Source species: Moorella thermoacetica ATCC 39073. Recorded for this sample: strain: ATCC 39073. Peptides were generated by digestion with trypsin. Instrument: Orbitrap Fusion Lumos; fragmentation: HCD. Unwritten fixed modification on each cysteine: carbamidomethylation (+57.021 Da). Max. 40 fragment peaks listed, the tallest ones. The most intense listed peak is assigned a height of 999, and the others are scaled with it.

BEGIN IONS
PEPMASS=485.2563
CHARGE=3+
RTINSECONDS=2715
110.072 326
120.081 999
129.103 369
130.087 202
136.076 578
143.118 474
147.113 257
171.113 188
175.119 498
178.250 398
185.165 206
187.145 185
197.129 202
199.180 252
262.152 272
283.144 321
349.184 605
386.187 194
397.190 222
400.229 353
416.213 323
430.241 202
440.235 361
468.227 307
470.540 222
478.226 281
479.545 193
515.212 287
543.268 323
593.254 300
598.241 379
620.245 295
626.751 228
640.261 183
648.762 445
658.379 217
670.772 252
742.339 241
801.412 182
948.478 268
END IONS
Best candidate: GIPTHFIEQ(+0.98)TGPR
Conf.: 80%
Other candidates: another sequence or form [20%]
Labelled peaks:
110.072 imm H
120.081 imm F
143.118 a(2)
171.113 b(2)
175.119 y(1)
430.241 y(4)
543.268 y(9)++
801.412 y(7)
948.478 y(8)